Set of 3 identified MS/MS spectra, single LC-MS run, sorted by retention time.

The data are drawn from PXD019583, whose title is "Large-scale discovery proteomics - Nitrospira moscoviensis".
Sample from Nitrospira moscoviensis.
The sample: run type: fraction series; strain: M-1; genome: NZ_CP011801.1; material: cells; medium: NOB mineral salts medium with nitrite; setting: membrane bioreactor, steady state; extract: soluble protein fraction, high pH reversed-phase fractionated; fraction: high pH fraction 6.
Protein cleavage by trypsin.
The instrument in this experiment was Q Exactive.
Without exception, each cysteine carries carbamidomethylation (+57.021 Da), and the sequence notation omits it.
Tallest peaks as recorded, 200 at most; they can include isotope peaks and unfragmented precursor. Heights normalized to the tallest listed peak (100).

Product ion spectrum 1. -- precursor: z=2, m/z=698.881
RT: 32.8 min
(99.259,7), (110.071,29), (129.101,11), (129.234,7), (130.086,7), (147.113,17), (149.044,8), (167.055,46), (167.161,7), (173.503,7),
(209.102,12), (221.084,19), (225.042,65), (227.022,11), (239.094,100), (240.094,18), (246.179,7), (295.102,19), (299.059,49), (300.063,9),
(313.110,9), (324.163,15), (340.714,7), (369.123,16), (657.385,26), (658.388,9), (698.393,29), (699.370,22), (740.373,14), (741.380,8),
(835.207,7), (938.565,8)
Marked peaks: y1 +K = 147.113 | y2 +V = 246.179 | y7 = 657.385 | b3 +SVH = 324.163 | b7 = 740.373 | y1-H2O = 129.101 | y1-NH3 = 130.086 | y10-CH4SO = 938.565 | immonium H = 110.071 | y7 13C = 658.388 | b7 13C = 741.380
Peptide candidates:
  SVHAM(+15.99)VVPGSGLVK (90%)
From protein: 3-isopropylmalate dehydratase large subunit (leuC, A0A0K2GK01)
Species: Nitrospira moscoviensis

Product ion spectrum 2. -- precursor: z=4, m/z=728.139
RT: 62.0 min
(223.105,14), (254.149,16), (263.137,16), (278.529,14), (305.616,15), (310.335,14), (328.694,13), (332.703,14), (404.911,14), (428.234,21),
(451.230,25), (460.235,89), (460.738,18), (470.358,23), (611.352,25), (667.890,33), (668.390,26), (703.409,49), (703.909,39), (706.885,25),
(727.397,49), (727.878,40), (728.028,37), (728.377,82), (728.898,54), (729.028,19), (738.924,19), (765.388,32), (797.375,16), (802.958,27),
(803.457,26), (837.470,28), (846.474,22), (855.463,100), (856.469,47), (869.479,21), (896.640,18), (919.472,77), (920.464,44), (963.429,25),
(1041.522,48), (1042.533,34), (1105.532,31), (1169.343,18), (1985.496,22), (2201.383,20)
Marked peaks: y6 = 765.388 | y8 +PG = 919.472 | y8++ = 460.235 | y10 +GE = 1105.532 | b8 = 869.479 | b12++ = 611.352 | b13++ +I = 667.890 | b14++ +A = 703.409 | b15++ +A = 738.924 | b16++ +Q = 802.958 | b17++ +S = 846.474 | y8-CH4SO = 855.463 | y8-CH4SO++ = 428.234 | y8-H2O++ = 451.230 | y10-CH4SO = 1041.522 | b17-H2O++ = 837.470 | PVG internal = 254.149 | y8++ 13C = 460.738 | b13++ 13C = 668.390 | b14++ 13C = 703.909 | b16++ 13C = 803.457 | y8-CH4SO 13C = 856.469 | y10-CH4SO 13C = 1042.533
Peptide candidates:
  GRLVEKGEPVGVIAAQSIGEPGTQLTM(+15.99)R (90%)
From protein: DNA-directed RNA polymerase subunit beta' (rpoC, A0A0K2G9J9)
Species: Nitrospira moscoviensis

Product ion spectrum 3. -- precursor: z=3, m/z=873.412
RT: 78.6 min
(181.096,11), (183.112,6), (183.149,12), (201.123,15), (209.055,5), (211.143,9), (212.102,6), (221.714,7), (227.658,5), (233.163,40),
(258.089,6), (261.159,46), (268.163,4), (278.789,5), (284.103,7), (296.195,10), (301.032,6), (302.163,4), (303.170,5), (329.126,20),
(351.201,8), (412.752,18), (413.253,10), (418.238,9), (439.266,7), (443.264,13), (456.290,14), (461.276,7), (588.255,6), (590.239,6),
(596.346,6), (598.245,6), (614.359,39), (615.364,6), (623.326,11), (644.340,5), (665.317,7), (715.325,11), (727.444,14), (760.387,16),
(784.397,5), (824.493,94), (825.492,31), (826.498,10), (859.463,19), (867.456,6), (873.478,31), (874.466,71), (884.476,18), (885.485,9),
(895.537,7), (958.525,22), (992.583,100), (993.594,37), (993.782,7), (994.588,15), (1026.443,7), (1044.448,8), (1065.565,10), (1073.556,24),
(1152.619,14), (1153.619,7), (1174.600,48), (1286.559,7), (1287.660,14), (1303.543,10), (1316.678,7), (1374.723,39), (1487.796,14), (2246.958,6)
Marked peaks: y4 = 456.290 | y6 +GT = 614.359 | y7 +L = 727.444 | y8 +P = 824.493 | y8++ = 412.752 | y9 +A = 895.537 | y10 +P = 992.583 | y11 +C = 1152.619 | b8 = 715.325 | b12 = 1044.448 | b15 +MGA = 1303.543 | y4-NH3 = 439.266 | y6-H2O = 596.346 | b12-H2O = 1026.443 | PLG internal = 268.163 | CPA internal = 329.126 | y8++ 13C = 413.253 | y6 13C = 615.364 | y8 13C = 825.492 | y8 13C2 = 826.498 | y10 13C = 993.594 | y11 13C = 1153.619
Peptide candidates:
  VGDGDTGLNTGGMGAYCPAPLGTPALR (90%)
From protein: Phosphoribosylamine--glycine ligase (purD, A0A0K2GC88)
Species: Nitrospira moscoviensis